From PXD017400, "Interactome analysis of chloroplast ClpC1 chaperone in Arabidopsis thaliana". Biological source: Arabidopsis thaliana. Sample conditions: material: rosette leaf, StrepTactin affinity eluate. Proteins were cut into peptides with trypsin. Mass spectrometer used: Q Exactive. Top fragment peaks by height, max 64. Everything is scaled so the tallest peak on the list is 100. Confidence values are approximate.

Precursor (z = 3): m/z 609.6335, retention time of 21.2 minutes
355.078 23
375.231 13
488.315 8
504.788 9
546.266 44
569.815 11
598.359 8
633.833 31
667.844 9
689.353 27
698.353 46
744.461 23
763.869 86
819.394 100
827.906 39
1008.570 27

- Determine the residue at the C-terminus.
  Lysine, symbol K.

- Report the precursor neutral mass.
  Using (m/z − 1.00728) × 3, the mass is 1825.879 Da.

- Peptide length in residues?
  Number of residues: 15.

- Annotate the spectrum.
  488.315: y4, 504.788: y8++, 598.359: y5-H2O, 633.833: y10++, 689.353: y11-H2O++, 698.353: y11++, 744.461: y6, 763.869: y12++, 819.394: y13-NH3++, 827.906: y13++, 1008.570: y8

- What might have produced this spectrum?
  TAQMEEETYKQLVEK
Est. probability: 0.99

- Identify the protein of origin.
  Temperature-induced lipocalin-1 (TIL, Q9FGT8), residues 130 to 144; number of other genes with the same peptide: 1.